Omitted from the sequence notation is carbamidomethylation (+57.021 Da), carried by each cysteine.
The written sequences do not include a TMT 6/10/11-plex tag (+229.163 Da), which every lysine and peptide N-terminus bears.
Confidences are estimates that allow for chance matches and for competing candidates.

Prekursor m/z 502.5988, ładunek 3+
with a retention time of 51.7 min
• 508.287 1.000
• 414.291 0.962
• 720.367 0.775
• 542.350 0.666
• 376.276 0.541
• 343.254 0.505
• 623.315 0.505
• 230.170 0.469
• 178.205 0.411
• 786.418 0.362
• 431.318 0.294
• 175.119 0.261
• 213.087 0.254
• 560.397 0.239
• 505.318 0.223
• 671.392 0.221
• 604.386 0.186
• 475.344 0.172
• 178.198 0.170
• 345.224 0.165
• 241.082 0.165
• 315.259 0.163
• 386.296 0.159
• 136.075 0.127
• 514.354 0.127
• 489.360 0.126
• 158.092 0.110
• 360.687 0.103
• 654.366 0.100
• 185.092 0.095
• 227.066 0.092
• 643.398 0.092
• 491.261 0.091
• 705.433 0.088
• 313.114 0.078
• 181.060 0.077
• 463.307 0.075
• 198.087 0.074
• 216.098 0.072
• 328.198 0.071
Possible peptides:
* LAQEDPDYGLR [very strong]
Modifications: only the fixed ones
Error: +1.4 ppm
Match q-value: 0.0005
Observed mass: 1504.775 Da
Peaks accounted for: y1 at 175.119, y3 at 345.224, y4 at 508.287, y5 at 623.315, y6 at 720.367, y6²⁺ at 360.687, b1 at 343.254, b2 at 414.291, b3 at 542.350, b4 at 671.392, b5 at 786.418, y1-NH3 at 158.092, y3-NH3 at 328.198, y4-NH3 at 491.261, b4-NH3 at 654.366, a1 at 315.259, a2 at 386.296, a3 at 514.354, a4 at 643.398, internal DP-CO at 185.092, internal DP at 213.087, immonium Y at 136.075, intact tag at 230.170

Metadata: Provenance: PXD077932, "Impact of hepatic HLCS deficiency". This sample is of Mus musculus origin. Sample details: run type: fraction series; material: liver; genotype: Hlcs floxed; time: 24 h fasted; tmt mix: eGFP-injected control and iCre-injected Hlcs liver knockout; fraction: 22. Digestion: trypsin. MS2 spectra: HCD, acquired on Orbitrap Fusion Lumos.